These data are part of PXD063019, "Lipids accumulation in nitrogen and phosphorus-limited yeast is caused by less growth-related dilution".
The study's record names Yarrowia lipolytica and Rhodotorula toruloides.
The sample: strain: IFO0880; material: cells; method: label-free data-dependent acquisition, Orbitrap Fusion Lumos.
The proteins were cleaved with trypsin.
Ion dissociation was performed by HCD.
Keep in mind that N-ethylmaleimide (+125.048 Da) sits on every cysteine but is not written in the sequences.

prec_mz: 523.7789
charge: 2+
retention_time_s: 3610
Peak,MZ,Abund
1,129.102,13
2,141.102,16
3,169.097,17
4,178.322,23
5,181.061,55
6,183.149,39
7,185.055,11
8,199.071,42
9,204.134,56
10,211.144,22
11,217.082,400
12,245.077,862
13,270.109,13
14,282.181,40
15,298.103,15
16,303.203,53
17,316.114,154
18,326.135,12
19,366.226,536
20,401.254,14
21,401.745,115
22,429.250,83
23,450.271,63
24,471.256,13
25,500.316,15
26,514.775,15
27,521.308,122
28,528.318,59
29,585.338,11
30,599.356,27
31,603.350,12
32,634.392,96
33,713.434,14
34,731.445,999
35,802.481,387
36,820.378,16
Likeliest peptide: DEAPLAFVGK - almost certain
Modified residues: none | Mass error: -1.1 ppm | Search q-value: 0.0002
Annotation: [(129.102, "y1-H2O"), (141.102, "int AP-CO"), (169.097, "int AP"), (183.149, "int PL-CO"), (204.134, "y2"), (211.144, "int PL"), (217.082, "a2"), (245.077, "b2"), (282.181, "int APL"), (298.103, "b3-H2O"), (303.203, "y3"), (316.114, "b3"), (366.226, "y7++"), (401.745, "y8++"), (429.250, "int PLAF"), (450.271, "y4"), (514.775, "precursor-H2O++"), (521.308, "y5"), (528.318, "int PLAFV"), (585.338, "int PLAFVG"), (634.392, "y6"), (731.445, "y7"), (802.481, "y8")]